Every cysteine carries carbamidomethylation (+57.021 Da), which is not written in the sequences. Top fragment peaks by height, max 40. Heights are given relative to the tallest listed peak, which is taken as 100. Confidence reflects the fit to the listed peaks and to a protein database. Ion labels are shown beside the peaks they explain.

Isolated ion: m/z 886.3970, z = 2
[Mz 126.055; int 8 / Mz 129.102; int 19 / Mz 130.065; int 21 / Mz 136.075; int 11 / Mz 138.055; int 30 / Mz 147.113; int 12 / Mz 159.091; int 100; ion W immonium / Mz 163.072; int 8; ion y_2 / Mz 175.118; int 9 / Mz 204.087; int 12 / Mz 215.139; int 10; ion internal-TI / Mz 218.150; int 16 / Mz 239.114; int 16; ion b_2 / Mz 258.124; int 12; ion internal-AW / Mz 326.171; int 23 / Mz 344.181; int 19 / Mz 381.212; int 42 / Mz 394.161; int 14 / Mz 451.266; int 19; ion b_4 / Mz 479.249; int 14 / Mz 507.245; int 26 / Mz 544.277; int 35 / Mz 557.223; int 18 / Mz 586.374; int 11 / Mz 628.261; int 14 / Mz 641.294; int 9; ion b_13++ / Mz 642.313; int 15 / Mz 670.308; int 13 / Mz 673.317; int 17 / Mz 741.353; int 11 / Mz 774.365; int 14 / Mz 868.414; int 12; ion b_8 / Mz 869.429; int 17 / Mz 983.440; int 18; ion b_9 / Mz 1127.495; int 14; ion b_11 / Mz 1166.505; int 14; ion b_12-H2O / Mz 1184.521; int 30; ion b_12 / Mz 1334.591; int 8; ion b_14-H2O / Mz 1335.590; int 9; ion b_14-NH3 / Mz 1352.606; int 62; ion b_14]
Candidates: {"HTIVSENSDGSGPAWASG": "99%"}
Error: -0.8 ppm
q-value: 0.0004
Precursor neutral mass: 1770.779 Da
Residues whose order the peaks leave open: H1-T2, I3-V4, S5-S8, G10-S11, W15-A16, S17-G18

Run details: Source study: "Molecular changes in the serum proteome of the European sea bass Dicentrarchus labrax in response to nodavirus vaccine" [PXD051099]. Species: Dicentrarchus labrax. Conditions of this sample: material: blood serum. Protease for the digest: trypsin. Acquired on Orbitrap Exploris 480.